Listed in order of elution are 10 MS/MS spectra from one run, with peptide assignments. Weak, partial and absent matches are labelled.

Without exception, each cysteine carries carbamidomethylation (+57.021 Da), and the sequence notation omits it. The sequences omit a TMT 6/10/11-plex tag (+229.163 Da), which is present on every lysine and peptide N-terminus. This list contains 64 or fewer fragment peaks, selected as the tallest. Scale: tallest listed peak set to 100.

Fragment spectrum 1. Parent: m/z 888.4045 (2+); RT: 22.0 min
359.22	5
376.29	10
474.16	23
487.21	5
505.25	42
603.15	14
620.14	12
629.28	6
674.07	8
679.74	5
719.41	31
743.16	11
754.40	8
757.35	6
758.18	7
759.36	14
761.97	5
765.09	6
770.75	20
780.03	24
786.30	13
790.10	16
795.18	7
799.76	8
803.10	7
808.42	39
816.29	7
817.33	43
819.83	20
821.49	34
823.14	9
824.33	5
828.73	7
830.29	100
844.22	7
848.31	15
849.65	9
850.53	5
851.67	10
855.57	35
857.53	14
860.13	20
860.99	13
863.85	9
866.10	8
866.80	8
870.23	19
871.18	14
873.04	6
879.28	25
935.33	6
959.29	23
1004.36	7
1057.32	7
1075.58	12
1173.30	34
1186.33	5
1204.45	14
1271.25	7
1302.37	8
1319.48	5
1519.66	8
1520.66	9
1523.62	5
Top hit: EDEAS(+79.97)TDVDEK (confidence 0.95); EDEAST(+79.97)DVDEK (confidence 0.05)
Too few site-determining ions to place the modification firmly.
Mods: phosphorylation on S5 | Mass error: +1.6 ppm | Bonds covered: 8 of 10 | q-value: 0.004 | From protein: Monocarboxylate transporter 1 (Slc16a1, P53986) | Protein's organism: Mus musculus | Residues whose order the peaks leave open: E1-D2, T6-D7
Fragment annotation for the first candidate: 376.29 -> y1, 474.16 -> b2, 487.21 -> y2-H2O, 505.25 -> y2, 603.15 -> b3, 620.14 -> y3, 674.07 -> b4, 719.41 -> y4, 743.16 -> b5-H3PO4, 816.29 -> y5-H2O, 817.33 -> y5-NH3, 823.14 -> b5-H2O, 824.33 -> b5-H2O 13C, 844.22 -> b6-H3PO4, 879.28 -> p-H2O²⁺, 935.33 -> y6, 959.29 -> b7-H3PO4, 1004.36 -> y7-H3PO4, 1057.32 -> b7, 1075.58 -> y8-H3PO4, 1173.30 -> y8, 1204.45 -> y9-H3PO4, 1271.25 -> b9, 1302.37 -> y9 or b10-H3PO4, 1319.48 -> y10-H3PO4

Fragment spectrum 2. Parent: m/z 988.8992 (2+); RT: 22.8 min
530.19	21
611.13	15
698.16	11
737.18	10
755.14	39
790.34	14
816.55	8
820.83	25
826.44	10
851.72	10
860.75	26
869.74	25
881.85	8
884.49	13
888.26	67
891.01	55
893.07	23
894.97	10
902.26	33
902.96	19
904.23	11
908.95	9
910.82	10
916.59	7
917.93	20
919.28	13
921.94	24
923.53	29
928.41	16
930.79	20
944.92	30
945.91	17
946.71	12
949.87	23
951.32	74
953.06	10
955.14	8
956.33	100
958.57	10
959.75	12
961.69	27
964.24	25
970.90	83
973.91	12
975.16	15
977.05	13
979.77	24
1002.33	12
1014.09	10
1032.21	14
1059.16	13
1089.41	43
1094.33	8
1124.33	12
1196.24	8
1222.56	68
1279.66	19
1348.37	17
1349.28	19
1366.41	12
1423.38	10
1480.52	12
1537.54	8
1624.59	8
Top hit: SSGS(+79.97)PYGGGYGSGGGSGGYG (confidence 0.85); SS(+79.97)GSPYGGGYGSGGGSGGYG (confidence 0.10)
Too few site-determining ions to place the modification firmly.
Mods: phosphorylation on S4 | Mass error: +2.5 ppm | Bonds covered: 12 of 19 | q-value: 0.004 | Peptide ends: one end was not made by the enzyme | Residues whose order the peaks leave open: S1-S4, P5-Y6, G17-G20
Fragment annotation for the first candidate: 530.19 -> b4-H3PO4, 611.13 -> y8, 698.16 -> y9, 737.18 -> y10-H2O, 755.14 -> y10, 790.34 -> b6-H3PO4, 888.26 -> b6, 904.23 -> b8-H3PO4, 975.16 -> y12, 979.77 -> p-H2O²⁺, 1002.33 -> b8, 1032.21 -> y13, 1059.16 -> b9, 1089.41 -> y14, 1124.33 -> b10-H3PO4, 1222.56 -> b10, 1348.37 -> b12-H2O, 1349.28 -> y16, 1366.41 -> b12, 1423.38 -> b13, 1480.52 -> b14, 1537.54 -> b15, 1624.59 -> b16

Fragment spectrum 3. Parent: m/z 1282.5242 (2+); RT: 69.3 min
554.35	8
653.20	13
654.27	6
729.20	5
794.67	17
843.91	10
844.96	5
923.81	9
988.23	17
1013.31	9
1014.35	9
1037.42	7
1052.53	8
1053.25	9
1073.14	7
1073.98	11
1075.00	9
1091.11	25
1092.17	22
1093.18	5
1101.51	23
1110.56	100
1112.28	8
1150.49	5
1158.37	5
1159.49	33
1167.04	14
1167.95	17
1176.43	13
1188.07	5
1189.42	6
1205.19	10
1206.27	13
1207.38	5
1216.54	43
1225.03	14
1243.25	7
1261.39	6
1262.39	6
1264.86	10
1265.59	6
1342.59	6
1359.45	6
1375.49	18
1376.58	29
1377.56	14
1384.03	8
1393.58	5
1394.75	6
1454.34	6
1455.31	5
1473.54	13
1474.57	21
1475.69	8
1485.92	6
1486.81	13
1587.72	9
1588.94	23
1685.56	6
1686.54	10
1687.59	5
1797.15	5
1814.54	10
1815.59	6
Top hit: RVS(+79.97)VCAETFNPDEEEEDND (confidence 0.75); RVSVCAET(+79.97)FNPDEEEEDND (confidence 0.25)
Too few site-determining ions to place the modification firmly.
From protein: cAMP-dependent protein kinase type II-alpha regulatory subunit (Prkar2a, P12367) | Protein's organism: Mus musculus
Fragment annotation for the first candidate: 554.35 -> b3-H3PO4, 653.20 -> b4-H3PO4, 654.27 -> b4-H3PO4 13C, 1013.31 -> b7-H3PO4, 1052.53 -> b16-H3PO4²⁺, 1073.14 -> y9-H2O, 1091.11 -> y9, 1101.51 -> b16²⁺, 1167.04 -> b18-H3PO4²⁺, 1188.07 -> y10-NH3, 1205.19 -> y10, 1261.39 -> b9-H3PO4, 1342.59 -> b9-NH3, 1359.45 -> b9, 1375.49 -> b10-H3PO4, 1473.54 -> b10, 1587.72 -> b12-H3PO4, 1685.56 -> b12, 1814.54 -> b13, 1815.59 -> b13 13C

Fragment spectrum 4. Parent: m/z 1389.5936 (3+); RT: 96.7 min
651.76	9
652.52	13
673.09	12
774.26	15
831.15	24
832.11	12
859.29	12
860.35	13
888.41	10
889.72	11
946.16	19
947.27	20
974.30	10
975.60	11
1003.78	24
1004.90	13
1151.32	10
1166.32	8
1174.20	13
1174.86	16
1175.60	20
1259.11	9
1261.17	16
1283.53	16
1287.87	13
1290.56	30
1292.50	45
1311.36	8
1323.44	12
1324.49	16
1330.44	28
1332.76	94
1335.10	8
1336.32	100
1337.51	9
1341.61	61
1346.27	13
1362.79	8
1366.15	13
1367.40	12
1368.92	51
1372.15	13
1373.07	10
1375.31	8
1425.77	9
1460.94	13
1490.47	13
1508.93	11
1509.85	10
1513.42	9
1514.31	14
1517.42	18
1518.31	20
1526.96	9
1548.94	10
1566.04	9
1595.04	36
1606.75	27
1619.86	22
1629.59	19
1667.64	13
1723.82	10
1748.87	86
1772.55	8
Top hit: M(+15.99)ESEAGADDS(+79.97)AEEGDLLDDDDNEDRGDDQLELK picked at isotope +1 (confidence 0.60); M(+15.99)ES(+79.97)EAGADDSAEEGDLLDDDDNEDRGDDQLELK picked at isotope +1 (confidence 0.25)
Too few site-determining ions to place the modification firmly.
From protein: Heterogeneous nuclear ribonucleoproteins C1/C2 (Hnrnpc, Q9Z204) | Protein's organism: Mus musculus
Fragment annotation for the first candidate: 831.15 -> y12²⁺, 888.41 -> y13²⁺, 946.16 -> y14²⁺, 1151.32 -> b9, 1174.20 -> y18²⁺, 1324.49 -> y21²⁺, 1366.15 -> b23-H2O²⁺, 1375.31 -> b23²⁺, 1490.47 -> b26-H3PO4²⁺ or a12, 1566.04 -> y25²⁺, 1606.75 -> b14-H3PO4, 1629.59 -> b13-H2O

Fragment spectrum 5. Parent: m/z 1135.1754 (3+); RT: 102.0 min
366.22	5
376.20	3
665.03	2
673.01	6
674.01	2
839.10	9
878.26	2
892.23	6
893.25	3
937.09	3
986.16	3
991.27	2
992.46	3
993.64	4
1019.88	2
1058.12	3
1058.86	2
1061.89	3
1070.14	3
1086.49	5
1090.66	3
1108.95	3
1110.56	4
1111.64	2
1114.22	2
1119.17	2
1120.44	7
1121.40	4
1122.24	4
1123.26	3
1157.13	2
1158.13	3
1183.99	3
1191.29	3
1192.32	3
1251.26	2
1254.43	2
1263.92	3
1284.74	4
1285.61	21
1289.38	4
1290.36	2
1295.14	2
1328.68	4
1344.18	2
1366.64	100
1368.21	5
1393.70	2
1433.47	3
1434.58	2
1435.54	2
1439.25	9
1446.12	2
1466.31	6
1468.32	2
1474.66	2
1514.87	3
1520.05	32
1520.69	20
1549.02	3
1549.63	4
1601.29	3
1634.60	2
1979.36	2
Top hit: EFITGDVEPTDAES(+79.97)AWHSEN(+0.98)EEEDK (confidence 0.55); EFITGDVEPTDAES(+79.97)AWHSENEEEDK picked at isotope +1 (confidence 0.20); EFITGDVEPTDAESAWHS(+79.97)ENEEEDK picked at isotope +1 (confidence 0.10)
From protein: Nucleosome assembly protein 1-like 4 (Nap1l4, Q78ZA7) | Protein's organism: Mus musculus
Fragment annotation for the first candidate: 376.20 -> y1, 878.26 -> y5, 892.23 -> b6, 893.25 -> b6 13C, 991.27 -> b7, 1120.44 -> b8, 1121.40 -> b8 13C, 1157.13 -> b19-H3PO4²⁺, 1158.13 -> y18-H3PO4²⁺, 1191.29 -> y8-H2O, 1192.32 -> y8-NH3, 1433.47 -> b11, 1434.58 -> b11 13C

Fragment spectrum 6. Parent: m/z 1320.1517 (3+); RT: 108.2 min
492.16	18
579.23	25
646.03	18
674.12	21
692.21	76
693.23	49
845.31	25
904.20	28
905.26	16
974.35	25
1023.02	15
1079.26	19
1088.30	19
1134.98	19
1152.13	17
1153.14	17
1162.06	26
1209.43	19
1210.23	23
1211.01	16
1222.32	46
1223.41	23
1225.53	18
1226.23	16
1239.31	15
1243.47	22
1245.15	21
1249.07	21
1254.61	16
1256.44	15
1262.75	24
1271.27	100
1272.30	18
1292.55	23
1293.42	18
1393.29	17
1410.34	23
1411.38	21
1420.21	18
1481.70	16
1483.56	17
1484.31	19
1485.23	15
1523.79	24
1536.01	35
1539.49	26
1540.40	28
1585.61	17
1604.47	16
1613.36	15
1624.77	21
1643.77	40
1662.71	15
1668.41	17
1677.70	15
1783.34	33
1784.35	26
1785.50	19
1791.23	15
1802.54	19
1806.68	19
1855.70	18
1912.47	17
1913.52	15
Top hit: VYSLPDGTFS(+79.97)S(+79.97)EEDEEDEEEEEEEEEEEET picked at isotope +1 (confidence 0.40); VYSLPDGT(+79.97)FSS(+79.97)EEDEEDEEEEEEEEEEEET picked at isotope +1 (confidence 0.25); VYSLPDGT(+79.97)FS(+79.97)SEEDEEDEEEEEEEEEEEET picked at isotope +1 (confidence 0.20)
Too few site-determining ions to place the modification firmly.
Fragment annotation for the first candidate: 492.16 -> b2, 579.23 -> b3, 692.21 -> b4, 904.20 -> b6, 905.26 -> b6 13C, 974.35 -> b15-H3PO4²⁺, 1023.02 -> y8 or b15²⁺, 1088.30 -> b16²⁺, 1152.13 -> y9, 1209.43 -> b9, 1210.23 -> b18²⁺, 1225.53 -> b19-H3PO4²⁺, 1410.34 -> y11, 1411.38 -> y11 13C, 1483.56 -> b23-H3PO4²⁺, 1539.49 -> y12, 1540.40 -> y12 13C, 1668.41 -> y13, 1783.34 -> y14, 1784.35 -> y14 13C, 1912.47 -> y15, 1913.52 -> y15 13C

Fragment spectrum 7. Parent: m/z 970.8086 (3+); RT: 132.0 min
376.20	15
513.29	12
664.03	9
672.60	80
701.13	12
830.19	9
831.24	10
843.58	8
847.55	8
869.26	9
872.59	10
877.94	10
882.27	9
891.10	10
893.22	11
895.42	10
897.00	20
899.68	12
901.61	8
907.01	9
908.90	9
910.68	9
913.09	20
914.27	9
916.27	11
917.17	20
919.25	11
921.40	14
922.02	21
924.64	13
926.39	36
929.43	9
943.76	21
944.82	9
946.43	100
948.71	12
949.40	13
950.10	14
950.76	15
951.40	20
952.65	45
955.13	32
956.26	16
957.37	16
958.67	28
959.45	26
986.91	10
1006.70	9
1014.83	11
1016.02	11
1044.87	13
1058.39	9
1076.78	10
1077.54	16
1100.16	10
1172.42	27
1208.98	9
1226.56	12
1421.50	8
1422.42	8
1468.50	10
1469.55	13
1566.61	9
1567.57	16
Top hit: VEYAYSDNS(+79.97)LDPGLFVESTHK picked at isotope +1 (confidence 0.45); VEYAYS(+79.97)DNSLDPGLFVESTHK picked at isotope +1 (confidence 0.40)
Too few site-determining ions to place the modification firmly.
From protein: Max-like protein X (Mlx, O08609) | Protein's organism: Mus musculus
Fragment annotation for the first candidate: 376.20 -> y1, 513.29 -> y2, 672.60 -> y10²⁺, 877.94 -> y14-H3PO4²⁺, 929.43 -> y6, 1076.78 -> y7, 1226.56 -> y19²⁺, 1566.61 -> b11

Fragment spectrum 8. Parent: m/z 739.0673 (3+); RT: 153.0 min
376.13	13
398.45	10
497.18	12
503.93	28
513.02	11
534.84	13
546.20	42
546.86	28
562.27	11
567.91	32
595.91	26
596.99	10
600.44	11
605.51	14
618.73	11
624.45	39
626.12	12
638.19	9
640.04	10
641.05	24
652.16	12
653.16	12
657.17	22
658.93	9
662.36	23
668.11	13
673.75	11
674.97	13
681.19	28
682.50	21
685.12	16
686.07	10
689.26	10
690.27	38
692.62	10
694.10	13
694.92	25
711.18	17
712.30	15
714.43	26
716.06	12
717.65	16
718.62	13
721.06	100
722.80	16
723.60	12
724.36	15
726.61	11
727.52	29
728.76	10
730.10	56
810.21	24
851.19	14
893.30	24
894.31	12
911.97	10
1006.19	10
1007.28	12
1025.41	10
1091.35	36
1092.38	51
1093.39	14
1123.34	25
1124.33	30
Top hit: IS(+79.97)SVQSIVPALEIANAHR picked at isotope +1 (confidence 0.40); ISS(+79.97)VQSIVPALEIANAHR picked at isotope +1 (confidence 0.30); ISSVQS(+79.97)IVPALEIANAHR picked at isotope +1 (confidence 0.10)
Too few site-determining ions to place the modification firmly.
Fragment annotation for the first candidate: 497.18 -> y4, 546.20 -> y10²⁺, 567.91 -> y5, 595.91 -> y11²⁺, 624.45 -> y17³⁺, 652.16 -> y12²⁺, 668.11 -> a4, 681.19 -> y6, 810.21 -> y7, 1007.28 -> b7-NH3, 1025.41 -> b8-H3PO4, 1091.35 -> y10, 1123.34 -> b8

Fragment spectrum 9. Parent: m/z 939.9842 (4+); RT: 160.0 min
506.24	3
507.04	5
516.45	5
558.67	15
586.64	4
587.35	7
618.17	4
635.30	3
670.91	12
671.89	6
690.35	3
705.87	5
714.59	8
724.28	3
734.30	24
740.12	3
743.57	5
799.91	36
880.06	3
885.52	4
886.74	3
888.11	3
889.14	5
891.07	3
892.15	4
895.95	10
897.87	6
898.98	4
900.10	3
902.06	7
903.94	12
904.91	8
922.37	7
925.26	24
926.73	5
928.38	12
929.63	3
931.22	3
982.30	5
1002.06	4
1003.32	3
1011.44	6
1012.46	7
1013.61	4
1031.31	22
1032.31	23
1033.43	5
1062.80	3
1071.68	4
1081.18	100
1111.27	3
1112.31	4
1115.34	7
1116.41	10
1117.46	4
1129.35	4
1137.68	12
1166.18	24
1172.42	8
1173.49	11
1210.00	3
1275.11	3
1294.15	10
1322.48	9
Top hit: not identified

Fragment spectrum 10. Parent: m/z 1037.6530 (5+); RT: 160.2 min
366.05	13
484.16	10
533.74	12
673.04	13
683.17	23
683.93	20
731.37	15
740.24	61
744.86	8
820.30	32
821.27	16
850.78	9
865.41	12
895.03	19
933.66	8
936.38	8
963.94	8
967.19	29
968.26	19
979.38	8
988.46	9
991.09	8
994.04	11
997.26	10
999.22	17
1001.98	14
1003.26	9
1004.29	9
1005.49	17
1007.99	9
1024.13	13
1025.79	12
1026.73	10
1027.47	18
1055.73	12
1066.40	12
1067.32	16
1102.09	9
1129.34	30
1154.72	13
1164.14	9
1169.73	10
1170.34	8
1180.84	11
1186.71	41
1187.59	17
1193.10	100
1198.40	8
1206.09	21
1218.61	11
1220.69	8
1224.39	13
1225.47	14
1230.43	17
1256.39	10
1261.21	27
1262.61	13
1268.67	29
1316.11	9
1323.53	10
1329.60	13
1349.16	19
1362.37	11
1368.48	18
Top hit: GNEARCEEEELESDSDDEVECDLSNMEITEELRQYFAQTER (confidence 0.25); LAASPKPATSPKPLPSPKPSVSPKPSLSAKPSISTK picked at isotope +1 (confidence 0.15)
The evidence is split between these peptides.
Fragment annotation for the first candidate: 1198.40 -> y9

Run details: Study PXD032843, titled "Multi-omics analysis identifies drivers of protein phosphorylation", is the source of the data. The sample analysed here came from Mus musculus. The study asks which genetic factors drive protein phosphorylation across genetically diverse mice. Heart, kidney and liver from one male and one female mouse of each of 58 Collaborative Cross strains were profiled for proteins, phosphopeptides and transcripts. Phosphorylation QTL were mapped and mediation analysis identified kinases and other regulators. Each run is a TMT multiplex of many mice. Sample conditions: strain: Collaborative Cross strains (mixed in multiplex); material: liver; treatment: fasted 6 hours; extract: Fe-NTA phosphopeptide enrichment; multiplexed samples: male and female mice of 58 Collaborative Cross strains plus pooled reference. For digestion, trypsin was used. Tandem mass spectra were obtained by CID. Fragment masses are of low resolution, good to about 0.5 m/z.